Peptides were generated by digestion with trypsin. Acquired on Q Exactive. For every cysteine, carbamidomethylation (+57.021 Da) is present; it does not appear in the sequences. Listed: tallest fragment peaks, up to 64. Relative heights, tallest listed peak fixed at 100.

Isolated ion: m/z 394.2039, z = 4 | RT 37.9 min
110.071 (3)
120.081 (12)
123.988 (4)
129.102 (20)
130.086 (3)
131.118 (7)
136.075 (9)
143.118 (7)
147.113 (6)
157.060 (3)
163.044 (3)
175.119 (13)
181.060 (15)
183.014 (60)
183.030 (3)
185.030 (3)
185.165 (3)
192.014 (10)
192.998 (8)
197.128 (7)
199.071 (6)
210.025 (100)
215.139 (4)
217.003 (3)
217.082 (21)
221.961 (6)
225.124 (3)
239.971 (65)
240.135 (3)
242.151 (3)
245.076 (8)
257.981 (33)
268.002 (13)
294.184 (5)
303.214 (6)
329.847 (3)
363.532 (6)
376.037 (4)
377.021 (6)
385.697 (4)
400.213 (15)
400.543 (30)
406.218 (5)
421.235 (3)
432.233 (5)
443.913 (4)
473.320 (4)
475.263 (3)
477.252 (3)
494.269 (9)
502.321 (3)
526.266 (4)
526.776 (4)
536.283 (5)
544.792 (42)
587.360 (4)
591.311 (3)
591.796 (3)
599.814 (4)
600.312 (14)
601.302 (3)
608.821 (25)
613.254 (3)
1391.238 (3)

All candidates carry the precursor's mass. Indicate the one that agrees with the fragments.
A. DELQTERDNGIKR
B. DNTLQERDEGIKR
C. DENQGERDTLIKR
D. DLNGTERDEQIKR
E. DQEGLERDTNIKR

A - DELQTERDNGIKR. Matched ions (b and y): 13 for A, 3 for B, 4 for C, 2 for D and 2 for E.

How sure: 0.99
Ions assigned:
175.119  y1
217.082  a2
245.076  b2
294.184  y5++
303.214  y2
329.847  y8+++
363.532  y9+++
406.218  y10+++
421.235  y7-NH3++
443.913  y11+++
473.320  y4
494.269  y8++
536.283  y9-NH3++
544.792  y9++
587.360  y5
599.814  y10-H2O++
600.312  y10-NH3++
608.821  y10++